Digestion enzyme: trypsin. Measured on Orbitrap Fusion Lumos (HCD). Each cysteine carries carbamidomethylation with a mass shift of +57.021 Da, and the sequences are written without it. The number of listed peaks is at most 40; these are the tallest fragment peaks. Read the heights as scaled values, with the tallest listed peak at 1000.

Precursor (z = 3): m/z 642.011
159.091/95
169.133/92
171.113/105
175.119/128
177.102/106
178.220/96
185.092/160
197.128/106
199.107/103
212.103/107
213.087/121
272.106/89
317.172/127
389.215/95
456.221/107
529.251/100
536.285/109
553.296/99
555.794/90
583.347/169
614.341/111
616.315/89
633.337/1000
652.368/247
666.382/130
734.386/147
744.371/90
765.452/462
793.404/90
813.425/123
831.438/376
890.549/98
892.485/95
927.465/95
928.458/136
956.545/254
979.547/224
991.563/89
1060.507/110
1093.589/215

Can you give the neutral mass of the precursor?
1923.011 Da; that is (m/z − 1.00728) times 3.

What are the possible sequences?
- VPSPSALLVDNPTPFGNAK - secure

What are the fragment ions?
169.133: a2, 171.113: PT-CO internal, 185.092: PS internal, 197.128: b2, 199.107: PT internal, 212.103: NP internal, 317.172: y6^2+, 389.215: y4, 536.285: y5, 553.296: PSPSAL internal, 616.315: y6-NH3, 633.337: y6, 652.368: b7, 734.386: y7, 765.452: b8, 813.425: y8-H2O, 831.438: y8, 927.465: y9-H2O, 928.458: y9-NH3, 979.547: b10, 1060.507: y10, 1093.589: b11